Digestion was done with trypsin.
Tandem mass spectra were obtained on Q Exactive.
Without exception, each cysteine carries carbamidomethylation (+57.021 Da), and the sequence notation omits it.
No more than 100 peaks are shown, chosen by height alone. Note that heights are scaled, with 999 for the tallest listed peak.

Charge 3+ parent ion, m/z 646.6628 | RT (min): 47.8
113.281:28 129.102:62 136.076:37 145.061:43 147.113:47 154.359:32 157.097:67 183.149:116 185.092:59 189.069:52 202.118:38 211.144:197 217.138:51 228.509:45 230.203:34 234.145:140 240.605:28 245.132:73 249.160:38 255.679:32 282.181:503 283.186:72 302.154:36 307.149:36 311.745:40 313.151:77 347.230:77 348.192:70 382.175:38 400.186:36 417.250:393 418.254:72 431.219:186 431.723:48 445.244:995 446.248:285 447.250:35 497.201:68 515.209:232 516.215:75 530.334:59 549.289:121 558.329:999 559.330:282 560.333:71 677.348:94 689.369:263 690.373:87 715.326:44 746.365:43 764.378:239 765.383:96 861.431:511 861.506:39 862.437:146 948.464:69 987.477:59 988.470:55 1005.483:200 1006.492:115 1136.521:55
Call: (+26)-LAAYLMLMGSPSQSDISK
Estimated probability: 0.90
Lower-ranked matches: none found
Modified residues: an acetaldehyde adduct on the N-terminus; Calculated monoisotopic mass: 1936.9638 Da; Precursor mass error: +1.4 ppm; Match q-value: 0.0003; Residues whose order the peaks leave open: L1-A2, S14-D15
Ions assigned:
y1+: 147.113
y2+: 234.145
y3+: 347.230
y5+: 549.289
y6+: 677.348
y7+: 764.378
y8+: 861.431
y8++: 431.219
y9+: 948.464
y10+: 1005.483
y11+: 1136.521
b2+: 211.144
b3+: 282.181
b4+: 445.244
b5+: 558.329
b6+: 689.369
y1-H2O+: 129.102
y7-H2O+: 746.365
y10-H2O+: 987.477
a2+: 183.149
a4+: 417.250
a5+: 530.334
int. GS: 145.061
int. SP-CO: 157.097
int. SP: 185.092
int. MG: 189.069
int. LM-CO: 217.138
int. LM: 245.132
int. LMG: 302.154
int. PSQ: 313.151
int. AYL: 348.192
int. SPSQ: 400.186
int. PSQSD: 515.209
imm. Y: 136.076
b3+ isotope: 283.186
a4+ isotope: 418.254
y8++ isotope: 431.723
b4+ isotope: 446.248
b4+ 2nd isotope: 447.250
int. PSQSD isotope: 516.215
b5+ isotope: 559.330
b5+ 2nd isotope: 560.333
b6+ isotope: 690.373
y7+ isotope: 765.383
y8+ isotope: 862.437
y10+ isotope: 1006.492